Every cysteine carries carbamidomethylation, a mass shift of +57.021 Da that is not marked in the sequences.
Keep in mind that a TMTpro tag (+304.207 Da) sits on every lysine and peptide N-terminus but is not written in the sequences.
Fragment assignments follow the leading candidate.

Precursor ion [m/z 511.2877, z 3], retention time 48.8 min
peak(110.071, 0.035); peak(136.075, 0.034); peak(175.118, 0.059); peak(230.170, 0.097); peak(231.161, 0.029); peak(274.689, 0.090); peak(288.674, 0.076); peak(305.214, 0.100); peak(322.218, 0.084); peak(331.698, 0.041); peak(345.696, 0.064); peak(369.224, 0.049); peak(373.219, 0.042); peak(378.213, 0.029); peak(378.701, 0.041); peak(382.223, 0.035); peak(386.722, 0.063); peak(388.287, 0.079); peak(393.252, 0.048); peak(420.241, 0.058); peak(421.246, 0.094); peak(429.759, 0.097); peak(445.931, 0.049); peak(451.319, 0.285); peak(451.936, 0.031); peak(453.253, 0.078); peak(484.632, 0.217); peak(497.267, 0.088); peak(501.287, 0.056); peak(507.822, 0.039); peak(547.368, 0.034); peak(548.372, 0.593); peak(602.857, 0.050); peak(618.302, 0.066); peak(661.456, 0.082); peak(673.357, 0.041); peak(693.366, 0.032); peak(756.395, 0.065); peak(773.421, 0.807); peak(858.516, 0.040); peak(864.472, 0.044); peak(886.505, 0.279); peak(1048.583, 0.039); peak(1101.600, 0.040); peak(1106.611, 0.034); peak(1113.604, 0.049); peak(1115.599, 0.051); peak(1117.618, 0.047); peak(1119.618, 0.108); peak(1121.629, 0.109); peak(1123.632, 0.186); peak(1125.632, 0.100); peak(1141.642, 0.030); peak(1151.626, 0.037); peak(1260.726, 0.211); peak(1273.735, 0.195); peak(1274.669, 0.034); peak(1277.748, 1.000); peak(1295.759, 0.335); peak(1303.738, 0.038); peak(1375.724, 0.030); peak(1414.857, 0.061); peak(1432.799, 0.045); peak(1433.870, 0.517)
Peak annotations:
| m/z | ion |
|---|---|
| 274.689 | y2++ |
| 288.674 | b2++ |
| 305.214 | cleaved tag |
| 345.696 | b3++ |
| 420.241 | b1 |
| 451.319 | y1 |
| 507.822 | y6-H3PO4++ |
| 548.372 | y2 |
| 661.456 | y3 |
| 673.357 | b3-NH3 |
| 773.421 | b4-H3PO4 |
| 886.505 | b5-H3PO4 |
Likeliest peptide: DRNT[Phospho]LPK [99%]
Mods: phosphorylation on T4; Calculated monoisotopic mass: 1530.8416 Da; Mass error: -0.2 ppm; Matched intensity: 33%; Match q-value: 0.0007; Neutral mass: 1530.841 Da; Order not fixed by the main ion series: none

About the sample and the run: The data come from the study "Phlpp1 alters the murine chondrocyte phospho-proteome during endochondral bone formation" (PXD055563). The sample was sourced from Mus musculus. Experimental condition: material: chondrocytes; extract: phosphopeptide enriched (Fe-NTA); fraction: 08. The digest was prepared with trypsin. Mass spectrometer: Orbitrap Fusion Lumos.